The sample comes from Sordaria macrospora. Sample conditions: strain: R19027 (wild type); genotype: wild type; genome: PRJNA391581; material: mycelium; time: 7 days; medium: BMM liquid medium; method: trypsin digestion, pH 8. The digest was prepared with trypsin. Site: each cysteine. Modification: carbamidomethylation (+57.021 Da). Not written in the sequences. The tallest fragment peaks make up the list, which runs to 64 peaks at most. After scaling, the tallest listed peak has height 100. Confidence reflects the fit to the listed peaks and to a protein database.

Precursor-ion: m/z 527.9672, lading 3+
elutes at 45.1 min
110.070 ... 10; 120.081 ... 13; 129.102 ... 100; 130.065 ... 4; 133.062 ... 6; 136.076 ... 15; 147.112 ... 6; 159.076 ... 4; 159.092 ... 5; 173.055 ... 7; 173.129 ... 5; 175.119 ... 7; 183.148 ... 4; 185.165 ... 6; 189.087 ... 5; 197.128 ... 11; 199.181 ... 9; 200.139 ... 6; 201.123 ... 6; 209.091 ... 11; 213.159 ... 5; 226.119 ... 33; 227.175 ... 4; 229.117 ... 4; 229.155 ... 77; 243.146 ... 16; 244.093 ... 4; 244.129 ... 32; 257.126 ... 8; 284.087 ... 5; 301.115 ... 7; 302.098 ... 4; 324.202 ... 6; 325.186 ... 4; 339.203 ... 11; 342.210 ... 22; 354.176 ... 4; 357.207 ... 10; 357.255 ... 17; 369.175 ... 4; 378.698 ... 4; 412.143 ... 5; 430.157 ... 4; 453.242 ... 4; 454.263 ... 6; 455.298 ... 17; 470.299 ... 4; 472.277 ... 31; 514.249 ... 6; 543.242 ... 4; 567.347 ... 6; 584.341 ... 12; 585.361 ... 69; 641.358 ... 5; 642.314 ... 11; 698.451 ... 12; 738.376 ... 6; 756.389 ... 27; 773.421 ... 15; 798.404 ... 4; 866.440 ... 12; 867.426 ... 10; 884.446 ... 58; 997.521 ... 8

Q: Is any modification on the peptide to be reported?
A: Modifications to report: none.

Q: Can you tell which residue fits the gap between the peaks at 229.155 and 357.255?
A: Observed 128.100, residue mass 128.095, matched to lysine (K).

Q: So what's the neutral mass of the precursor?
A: The m/z less the proton mass (1.00728), all multiplied by 3, is 1580.880 Da.

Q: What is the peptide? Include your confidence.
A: NKVLEGDQILDKPL
Confidence: 0.98

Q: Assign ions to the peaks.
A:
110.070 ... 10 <unknown>; 120.081 ... 13 <unknown>; 129.102 ... 100 <unknown>; 130.065 ... 4 <unknown>; 133.062 ... 6 <unknown>; 136.076 ... 15 <unknown>; 147.112 ... 6 <unknown>; 159.076 ... 4 <unknown>; 159.092 ... 5 <unknown>; 173.055 ... 7 <internal GD>; 173.129 ... 5 <unknown>; 175.119 ... 7 <unknown>; 183.148 ... 4 <unknown>; 185.165 ... 6 <internal VL-CO>; 189.087 ... 5 <unknown>; 197.128 ... 11 <unknown>; 199.181 ... 9 <internal IL-CO>; 200.139 ... 6 <unknown>; 201.123 ... 6 <internal LD-CO>; 209.091 ... 11 <unknown>; 213.159 ... 5 <internal VL>; 226.119 ... 33 <b2-NH3>; 227.175 ... 4 <internal IL>; 229.117 ... 4 <internal LD>; 229.155 ... 77 <y2>; 243.146 ... 16 <b2>; 244.093 ... 4 <internal DQ>; 244.129 ... 32 <internal DK>; 257.126 ... 8 <unknown>; 284.087 ... 5 <internal EGD-H2O>; 301.115 ... 7 <internal GDQ>; 302.098 ... 4 <internal EGD>; 324.202 ... 6 <b3-H2O>; 325.186 ... 4 <b3-NH3>; 339.203 ... 11 <unknown>; 342.210 ... 22 <b3>; 354.176 ... 4 <unknown>; 357.207 ... 10 <unknown>; 357.255 ... 17 <y3>; 369.175 ... 4 <unknown>; 378.698 ... 4 <b7(2+)>; 412.143 ... 5 <unknown>; 430.157 ... 4 <internal EGDQ>; 453.242 ... 4 <unknown>; 454.263 ... 6 <y4-H2O>; 455.298 ... 17 <b4>; 470.299 ... 4 <internal KVLE>; 472.277 ... 31 <y4>; 514.249 ... 6 <unknown>; 543.242 ... 4 <unknown>; 567.347 ... 6 <y5-H2O>; 584.341 ... 12 <b5>; 585.361 ... 69 <y5>; 641.358 ... 5 <b6>; 642.314 ... 11 <unknown>; 698.451 ... 12 <y6>; 738.376 ... 6 <b7-H2O>; 756.389 ... 27 <b7>; 773.421 ... 15 <unknown>; 798.404 ... 4 <unknown>; 866.440 ... 12 <b8-H2O>; 867.426 ... 10 <b8-NH3>; 884.446 ... 58 <b8>; 997.521 ... 8 <b9>